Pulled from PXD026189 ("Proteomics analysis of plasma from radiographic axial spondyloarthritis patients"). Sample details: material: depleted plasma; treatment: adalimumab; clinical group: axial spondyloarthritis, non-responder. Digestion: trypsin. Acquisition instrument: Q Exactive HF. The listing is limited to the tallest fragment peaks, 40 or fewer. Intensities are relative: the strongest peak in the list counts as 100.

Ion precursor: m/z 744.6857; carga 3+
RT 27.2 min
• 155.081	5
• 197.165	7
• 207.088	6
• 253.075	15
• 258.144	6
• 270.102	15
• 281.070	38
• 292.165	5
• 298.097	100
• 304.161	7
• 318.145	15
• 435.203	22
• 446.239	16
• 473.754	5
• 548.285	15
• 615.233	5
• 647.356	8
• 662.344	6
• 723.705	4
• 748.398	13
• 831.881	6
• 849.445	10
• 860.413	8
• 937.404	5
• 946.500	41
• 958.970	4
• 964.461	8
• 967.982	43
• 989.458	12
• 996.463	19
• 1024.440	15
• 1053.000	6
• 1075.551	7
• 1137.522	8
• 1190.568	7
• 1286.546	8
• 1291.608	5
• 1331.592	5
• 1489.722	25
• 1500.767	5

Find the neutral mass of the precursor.
Taking the proton mass 1.00728 off the m/z and then multiplying by 3 gives 2231.035 Da.

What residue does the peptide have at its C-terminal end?
Lysine, i.e. K.

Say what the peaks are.
435.203 (y3) | 548.285 (y4) | 647.356 (y5) | 748.398 (y6) | 849.445 (y7) | 946.500 (y8) | 473.754 (y8++) | 1075.551 (y9) | 1190.568 (y10) | 1291.608 (y11) | 1489.722 (y13) | 967.982 (y17++) | 298.097 (b2) | 615.233 (b5) | 1286.546 (b11) | 258.144 (y2-NH3) | 958.970 (y17-H2O++) | 270.102 (a2) | 155.081 (int(PG)) | 292.165 (int(YK)) | 318.145 (int(PGY)) | 446.239 (int(PGYK))

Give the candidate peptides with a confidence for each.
{"C[Carbamidomethyl]HPGYKPTTDEPTTVIC[Carbamidomethyl]QK": "99%"}

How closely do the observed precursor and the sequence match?
Referenced to the computed m/z of 744.6856, the error is +0.1 ppm.

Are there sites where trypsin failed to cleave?
No missed sites.

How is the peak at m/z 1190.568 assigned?
That's y10 at m/z 1190.568, in other words the last 10 residues (DEPTTVICQK), charge 1+.